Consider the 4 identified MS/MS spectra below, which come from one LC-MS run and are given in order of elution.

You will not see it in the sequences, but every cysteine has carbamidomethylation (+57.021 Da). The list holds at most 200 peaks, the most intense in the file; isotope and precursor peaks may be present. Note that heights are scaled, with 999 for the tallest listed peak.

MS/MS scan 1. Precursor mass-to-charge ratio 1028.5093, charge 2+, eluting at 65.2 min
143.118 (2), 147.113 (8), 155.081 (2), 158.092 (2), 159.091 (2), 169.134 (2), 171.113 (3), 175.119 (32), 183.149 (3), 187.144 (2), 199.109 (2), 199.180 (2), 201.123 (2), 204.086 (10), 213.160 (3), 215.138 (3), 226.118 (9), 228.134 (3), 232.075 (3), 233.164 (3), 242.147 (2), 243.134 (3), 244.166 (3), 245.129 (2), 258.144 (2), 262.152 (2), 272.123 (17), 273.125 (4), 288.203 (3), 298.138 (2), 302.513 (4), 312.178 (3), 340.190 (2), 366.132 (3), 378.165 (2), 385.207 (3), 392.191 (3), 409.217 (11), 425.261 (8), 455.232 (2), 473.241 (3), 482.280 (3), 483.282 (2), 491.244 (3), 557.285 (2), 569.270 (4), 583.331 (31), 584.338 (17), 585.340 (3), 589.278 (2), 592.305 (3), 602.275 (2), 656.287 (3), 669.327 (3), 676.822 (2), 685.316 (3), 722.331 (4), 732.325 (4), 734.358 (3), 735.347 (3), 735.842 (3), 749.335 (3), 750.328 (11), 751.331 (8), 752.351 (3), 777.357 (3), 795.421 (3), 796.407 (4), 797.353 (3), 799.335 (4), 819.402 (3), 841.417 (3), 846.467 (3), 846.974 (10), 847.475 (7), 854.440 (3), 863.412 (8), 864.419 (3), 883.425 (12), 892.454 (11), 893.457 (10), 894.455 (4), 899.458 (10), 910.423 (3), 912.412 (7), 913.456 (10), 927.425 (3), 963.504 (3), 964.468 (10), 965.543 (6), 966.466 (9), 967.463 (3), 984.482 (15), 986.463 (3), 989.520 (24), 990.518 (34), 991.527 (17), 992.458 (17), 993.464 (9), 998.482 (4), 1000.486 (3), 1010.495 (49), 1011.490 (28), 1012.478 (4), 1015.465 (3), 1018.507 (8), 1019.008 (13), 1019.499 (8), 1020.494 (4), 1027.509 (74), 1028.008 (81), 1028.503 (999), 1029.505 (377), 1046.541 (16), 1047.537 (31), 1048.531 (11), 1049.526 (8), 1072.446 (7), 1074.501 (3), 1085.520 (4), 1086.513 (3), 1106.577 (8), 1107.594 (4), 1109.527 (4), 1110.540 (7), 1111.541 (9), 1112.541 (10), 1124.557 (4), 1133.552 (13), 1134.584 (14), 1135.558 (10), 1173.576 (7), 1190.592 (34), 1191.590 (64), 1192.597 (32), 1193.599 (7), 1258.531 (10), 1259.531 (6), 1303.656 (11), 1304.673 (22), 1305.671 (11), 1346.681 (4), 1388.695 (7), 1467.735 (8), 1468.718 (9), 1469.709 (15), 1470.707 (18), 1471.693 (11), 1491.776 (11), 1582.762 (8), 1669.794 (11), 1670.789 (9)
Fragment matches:
y1: 175.119
y2: 312.178
y3: 425.261
y4: 482.280
y5: 583.331
y7: 795.421
y8: 892.454
y9: 989.520
y10: 1046.541
y11: 1133.552
y12: 1190.592
y13: 1303.656
y19²⁺: 998.482
b3: 272.123
b4: 385.207
b7: 750.328
b8: 863.412
y1-NH3: 158.092
y12-NH3: 1173.576
b7-H2O: 732.325
a7: 722.331
precursor-NH3²⁺: 1018.507
internal IGS: 258.144
internal TGLH: 409.217
b3+i: 273.125
y5+i: 584.338
y5+2i: 585.340
b7+i: 751.331
b8+i: 864.419
y8+i: 893.457
y8+2i: 894.455
y9+i: 990.518
y9+2i: 991.527
precursor-NH3²⁺+i: 1019.008
y10+i: 1047.537
y12+i: 1191.590
y12+2i: 1192.597
y12+3i: 1193.599
ID: GDVLSDYIGSGPPPDTGLHR via the M+3 peak (99%)

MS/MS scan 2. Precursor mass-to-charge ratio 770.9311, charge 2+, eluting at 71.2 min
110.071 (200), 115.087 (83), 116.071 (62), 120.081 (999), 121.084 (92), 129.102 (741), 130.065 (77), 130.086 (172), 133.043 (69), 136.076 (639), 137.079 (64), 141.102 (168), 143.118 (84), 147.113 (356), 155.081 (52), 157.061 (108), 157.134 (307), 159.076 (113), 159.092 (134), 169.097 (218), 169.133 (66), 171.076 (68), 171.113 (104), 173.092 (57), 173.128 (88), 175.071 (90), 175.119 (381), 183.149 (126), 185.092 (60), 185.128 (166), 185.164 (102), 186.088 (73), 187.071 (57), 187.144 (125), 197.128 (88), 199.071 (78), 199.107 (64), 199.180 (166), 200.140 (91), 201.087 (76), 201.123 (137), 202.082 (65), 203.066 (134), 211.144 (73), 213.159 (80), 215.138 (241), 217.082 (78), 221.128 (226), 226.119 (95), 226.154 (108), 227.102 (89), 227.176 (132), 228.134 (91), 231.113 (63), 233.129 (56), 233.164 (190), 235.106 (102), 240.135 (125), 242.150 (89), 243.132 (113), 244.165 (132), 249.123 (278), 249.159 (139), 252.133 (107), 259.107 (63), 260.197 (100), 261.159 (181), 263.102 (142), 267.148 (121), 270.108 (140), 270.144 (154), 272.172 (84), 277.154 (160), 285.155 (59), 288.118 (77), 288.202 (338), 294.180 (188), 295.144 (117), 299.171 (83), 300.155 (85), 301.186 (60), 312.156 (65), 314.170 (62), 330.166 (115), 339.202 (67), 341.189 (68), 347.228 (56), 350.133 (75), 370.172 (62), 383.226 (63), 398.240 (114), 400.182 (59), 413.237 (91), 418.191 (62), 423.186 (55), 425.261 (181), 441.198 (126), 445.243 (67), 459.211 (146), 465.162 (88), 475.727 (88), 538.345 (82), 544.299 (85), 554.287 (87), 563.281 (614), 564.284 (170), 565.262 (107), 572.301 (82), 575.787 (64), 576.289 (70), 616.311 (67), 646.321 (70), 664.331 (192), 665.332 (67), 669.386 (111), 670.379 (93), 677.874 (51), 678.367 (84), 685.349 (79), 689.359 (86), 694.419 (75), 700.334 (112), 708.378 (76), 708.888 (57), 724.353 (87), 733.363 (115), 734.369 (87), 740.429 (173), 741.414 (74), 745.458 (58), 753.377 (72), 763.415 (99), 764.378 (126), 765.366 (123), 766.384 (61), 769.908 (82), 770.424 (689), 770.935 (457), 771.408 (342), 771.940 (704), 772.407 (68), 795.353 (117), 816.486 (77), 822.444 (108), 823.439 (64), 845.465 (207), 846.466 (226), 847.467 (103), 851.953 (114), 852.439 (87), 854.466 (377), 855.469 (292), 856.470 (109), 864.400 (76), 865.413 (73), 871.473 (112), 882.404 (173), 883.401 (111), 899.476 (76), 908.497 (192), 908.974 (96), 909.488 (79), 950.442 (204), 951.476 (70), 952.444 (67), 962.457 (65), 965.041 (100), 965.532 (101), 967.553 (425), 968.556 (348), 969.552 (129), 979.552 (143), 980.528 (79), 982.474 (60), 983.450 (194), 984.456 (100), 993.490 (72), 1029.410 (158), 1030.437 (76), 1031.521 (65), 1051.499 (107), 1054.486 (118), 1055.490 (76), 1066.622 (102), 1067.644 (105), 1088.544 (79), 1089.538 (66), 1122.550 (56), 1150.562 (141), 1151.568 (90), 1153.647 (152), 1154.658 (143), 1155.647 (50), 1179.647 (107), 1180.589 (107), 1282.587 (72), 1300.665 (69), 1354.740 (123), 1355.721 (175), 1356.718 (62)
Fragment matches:
y1: 175.119
y2: 288.202
y3: 425.261
y4: 538.345
y5: 669.386
y6: 740.429
y7: 854.466
y8: 967.553
y9: 1066.622
y10: 1153.647
y13: 1354.740
y13²⁺: 677.874
b2: 185.128
b3: 242.150
b4: 299.171
b7: 572.301
b7-H2O: 554.287
a2: 157.134
immonium H: 110.071
y7+i: 855.469
y7+2i: 856.470
y8+i: 968.556
y8+2i: 969.552
y10+i: 1154.658
ID: ALGGSSVINAMIHIR via the M+2 peak (99%)

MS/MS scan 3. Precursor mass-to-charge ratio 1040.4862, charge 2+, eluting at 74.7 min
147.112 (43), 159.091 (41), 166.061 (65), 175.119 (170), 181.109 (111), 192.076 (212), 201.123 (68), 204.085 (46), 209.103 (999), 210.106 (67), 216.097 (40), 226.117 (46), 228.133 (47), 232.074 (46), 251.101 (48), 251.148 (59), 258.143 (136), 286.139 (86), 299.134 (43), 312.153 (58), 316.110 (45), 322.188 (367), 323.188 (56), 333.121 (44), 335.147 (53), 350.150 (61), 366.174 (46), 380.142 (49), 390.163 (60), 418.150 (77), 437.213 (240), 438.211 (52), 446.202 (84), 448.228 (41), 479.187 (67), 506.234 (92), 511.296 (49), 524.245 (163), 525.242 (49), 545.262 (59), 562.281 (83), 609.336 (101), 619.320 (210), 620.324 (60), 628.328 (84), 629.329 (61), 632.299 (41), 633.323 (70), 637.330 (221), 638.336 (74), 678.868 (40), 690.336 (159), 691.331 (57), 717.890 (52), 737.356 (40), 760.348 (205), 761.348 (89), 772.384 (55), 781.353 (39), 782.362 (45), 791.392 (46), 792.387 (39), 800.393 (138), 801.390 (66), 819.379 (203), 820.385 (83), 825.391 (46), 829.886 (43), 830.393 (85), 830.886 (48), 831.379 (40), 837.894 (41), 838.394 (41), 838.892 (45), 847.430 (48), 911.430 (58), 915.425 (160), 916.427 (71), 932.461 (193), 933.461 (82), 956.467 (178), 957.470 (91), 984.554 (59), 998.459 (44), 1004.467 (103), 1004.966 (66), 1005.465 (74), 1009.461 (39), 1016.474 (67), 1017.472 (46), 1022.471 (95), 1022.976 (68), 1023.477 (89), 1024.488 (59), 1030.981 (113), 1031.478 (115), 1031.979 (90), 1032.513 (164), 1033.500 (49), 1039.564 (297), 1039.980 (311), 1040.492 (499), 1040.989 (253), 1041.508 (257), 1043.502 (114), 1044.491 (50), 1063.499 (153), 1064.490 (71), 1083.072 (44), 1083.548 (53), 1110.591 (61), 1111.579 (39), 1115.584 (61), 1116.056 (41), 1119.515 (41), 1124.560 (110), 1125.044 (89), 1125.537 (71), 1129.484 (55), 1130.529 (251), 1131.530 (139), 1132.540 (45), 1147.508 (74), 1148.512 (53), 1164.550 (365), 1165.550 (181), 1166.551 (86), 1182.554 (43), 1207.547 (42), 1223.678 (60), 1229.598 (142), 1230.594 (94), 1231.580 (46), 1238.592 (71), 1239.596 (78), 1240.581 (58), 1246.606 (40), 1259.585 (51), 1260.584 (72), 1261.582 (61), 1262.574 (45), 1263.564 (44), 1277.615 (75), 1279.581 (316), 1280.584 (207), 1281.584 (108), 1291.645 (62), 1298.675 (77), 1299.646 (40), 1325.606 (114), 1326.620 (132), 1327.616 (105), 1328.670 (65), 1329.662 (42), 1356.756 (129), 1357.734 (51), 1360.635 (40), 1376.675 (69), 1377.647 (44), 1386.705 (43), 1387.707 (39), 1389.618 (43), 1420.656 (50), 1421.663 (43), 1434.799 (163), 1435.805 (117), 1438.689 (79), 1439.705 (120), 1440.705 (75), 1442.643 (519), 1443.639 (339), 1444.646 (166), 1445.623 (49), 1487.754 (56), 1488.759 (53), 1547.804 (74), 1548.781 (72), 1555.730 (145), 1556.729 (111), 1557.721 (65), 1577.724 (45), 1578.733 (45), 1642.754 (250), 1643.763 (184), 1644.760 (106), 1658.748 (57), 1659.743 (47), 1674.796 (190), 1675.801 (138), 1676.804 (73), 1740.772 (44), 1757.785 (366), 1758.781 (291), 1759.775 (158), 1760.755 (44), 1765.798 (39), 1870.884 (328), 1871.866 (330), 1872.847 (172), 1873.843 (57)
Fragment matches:
y1: 175.119
y2: 335.147
y3: 448.228
y4: 562.281
y5: 690.336
y6: 819.379
y7: 932.461
y8: 1063.499
y9: 1164.550
y10: 1279.581
y11: 1442.643
y12: 1555.730
y13: 1642.754
y14: 1757.785
y15: 1870.884
y16²⁺: 1004.467
b2: 209.103
b3: 322.188
b4: 437.213
b5: 524.245
b6: 637.330
b7: 800.393
b8: 915.425
b9: 1016.474
b10: 1147.508
b11: 1260.584
y14-NH3: 1740.772
b5-H2O: 506.234
b6-H2O: 619.320
b9-H2O: 998.459
a2: 181.109
a6: 609.336
a10: 1119.515
precursor-H2O²⁺: 1030.981
precursor²⁺: 1039.980
internal SL: 201.123
internal NL: 228.133
internal HL: 251.148
internal HLD: 366.174
internal YDT: 380.142
b2+i: 210.106
b3+i: 323.188
b6-H2O+i: 620.324
b6+i: 638.336
b7+i: 801.390
y6+i: 820.385
b8+i: 916.427
y7+i: 933.461
y16²⁺+i: 1004.966
y16²⁺+2i: 1005.465
b9+i: 1017.472
precursor-H2O²⁺+i: 1031.478
precursor-H2O²⁺+2i: 1031.979
b10+i: 1148.512
y9+i: 1165.550
y9+2i: 1166.551
b11+i: 1261.582
y10+i: 1280.584
y10+2i: 1281.584
y11+i: 1443.639
y11+2i: 1444.646
y12+i: 1556.729
y12+2i: 1557.721
y13+i: 1643.763
y13+2i: 1644.760
y14+i: 1758.781
y14+2i: 1759.775
ID: AHLDSLYDTMLEQNLCR via the M+1 peak (99%)

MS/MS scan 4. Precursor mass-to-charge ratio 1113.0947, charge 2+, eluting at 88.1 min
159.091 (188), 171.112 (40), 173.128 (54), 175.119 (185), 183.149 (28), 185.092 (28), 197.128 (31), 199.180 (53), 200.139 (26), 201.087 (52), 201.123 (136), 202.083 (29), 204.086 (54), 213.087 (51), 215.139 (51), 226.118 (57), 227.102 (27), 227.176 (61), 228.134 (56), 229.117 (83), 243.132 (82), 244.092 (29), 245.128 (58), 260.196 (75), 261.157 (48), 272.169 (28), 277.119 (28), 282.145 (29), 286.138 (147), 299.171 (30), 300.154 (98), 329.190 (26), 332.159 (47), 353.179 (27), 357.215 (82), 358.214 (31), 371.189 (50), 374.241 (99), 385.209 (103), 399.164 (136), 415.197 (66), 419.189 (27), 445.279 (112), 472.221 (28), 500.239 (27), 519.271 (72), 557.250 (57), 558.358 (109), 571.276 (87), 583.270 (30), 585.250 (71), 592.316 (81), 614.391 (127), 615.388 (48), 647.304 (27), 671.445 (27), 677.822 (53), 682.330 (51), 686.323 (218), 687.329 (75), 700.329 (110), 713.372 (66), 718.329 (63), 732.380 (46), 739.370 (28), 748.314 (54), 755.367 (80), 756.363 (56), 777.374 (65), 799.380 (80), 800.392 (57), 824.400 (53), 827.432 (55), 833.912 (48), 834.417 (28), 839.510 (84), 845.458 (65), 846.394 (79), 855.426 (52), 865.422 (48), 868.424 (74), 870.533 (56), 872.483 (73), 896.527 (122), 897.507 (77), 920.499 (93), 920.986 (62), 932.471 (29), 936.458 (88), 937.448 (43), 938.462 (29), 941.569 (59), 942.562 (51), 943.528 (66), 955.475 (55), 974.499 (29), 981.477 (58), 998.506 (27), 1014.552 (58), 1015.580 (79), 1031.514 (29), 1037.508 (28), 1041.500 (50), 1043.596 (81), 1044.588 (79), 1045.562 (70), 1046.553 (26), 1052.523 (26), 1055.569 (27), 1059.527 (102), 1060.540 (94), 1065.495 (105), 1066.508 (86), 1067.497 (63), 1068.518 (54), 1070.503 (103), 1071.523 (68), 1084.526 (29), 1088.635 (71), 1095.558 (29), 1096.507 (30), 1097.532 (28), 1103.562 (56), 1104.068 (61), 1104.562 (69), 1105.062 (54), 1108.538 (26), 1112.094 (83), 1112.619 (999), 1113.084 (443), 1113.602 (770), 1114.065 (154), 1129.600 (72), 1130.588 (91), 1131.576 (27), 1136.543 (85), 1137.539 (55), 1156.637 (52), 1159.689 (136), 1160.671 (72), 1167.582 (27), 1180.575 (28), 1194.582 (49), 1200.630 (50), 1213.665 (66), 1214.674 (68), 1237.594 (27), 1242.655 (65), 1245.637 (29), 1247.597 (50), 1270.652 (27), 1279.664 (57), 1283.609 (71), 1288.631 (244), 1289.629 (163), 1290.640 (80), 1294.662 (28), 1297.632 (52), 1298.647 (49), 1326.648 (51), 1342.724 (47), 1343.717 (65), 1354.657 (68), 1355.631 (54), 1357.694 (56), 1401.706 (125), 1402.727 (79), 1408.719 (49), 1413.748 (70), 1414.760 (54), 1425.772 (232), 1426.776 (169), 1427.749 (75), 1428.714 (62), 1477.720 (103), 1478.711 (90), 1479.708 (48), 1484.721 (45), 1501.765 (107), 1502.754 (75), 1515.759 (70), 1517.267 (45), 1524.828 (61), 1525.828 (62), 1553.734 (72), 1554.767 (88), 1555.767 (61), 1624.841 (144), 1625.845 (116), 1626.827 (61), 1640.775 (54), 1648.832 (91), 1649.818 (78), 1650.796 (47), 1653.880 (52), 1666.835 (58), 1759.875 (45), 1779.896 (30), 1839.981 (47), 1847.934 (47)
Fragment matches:
y2: 260.196
y3: 374.241
y4: 445.279
y5: 558.358
y6: 671.445
y8: 870.533
y9: 941.569
y10: 1088.635
y11: 1159.689
y13: 1425.772
y14: 1524.828
y15: 1653.880
y16: 1839.981
y16²⁺: 920.499
b2: 229.117
b3: 286.138
b4: 385.209
b5: 571.276
b6: 700.329
b8: 936.458
b9: 1065.495
b10: 1136.543
b11: 1283.609
b12: 1354.657
b12²⁺: 677.822
b14: 1553.734
b14²⁺: 777.374
b15: 1666.835
b15²⁺: 833.912
b16: 1779.896
y3-NH3: 357.215
y19-NH3²⁺: 1046.553
b6-H2O: 682.330
b15-H2O: 1648.832
b18-NH3²⁺: 974.499
a2: 201.123
a9: 1037.508
a10: 1108.538
a12: 1326.648
internal LAN: 299.171
internal VWE: 415.197
internal EAFA: 419.189
internal GVWE: 472.221
immonium W: 159.091
b15²⁺+i: 834.417
b9+i: 1066.508
b10+i: 1137.539
y13+i: 1426.776
y14+i: 1525.828
ID: DIGVWEVHEAFAAQILANLK via the M+1 peak (99%)

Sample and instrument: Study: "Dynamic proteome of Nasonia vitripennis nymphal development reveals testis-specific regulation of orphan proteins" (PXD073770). The sample was taken from Nasonia vitripennis. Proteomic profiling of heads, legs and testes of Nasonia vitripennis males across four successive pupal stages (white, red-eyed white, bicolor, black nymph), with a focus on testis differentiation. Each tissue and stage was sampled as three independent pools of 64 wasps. Digestion enzyme: trypsin. The mass spectrometer used for acquisition was Q Exactive HF.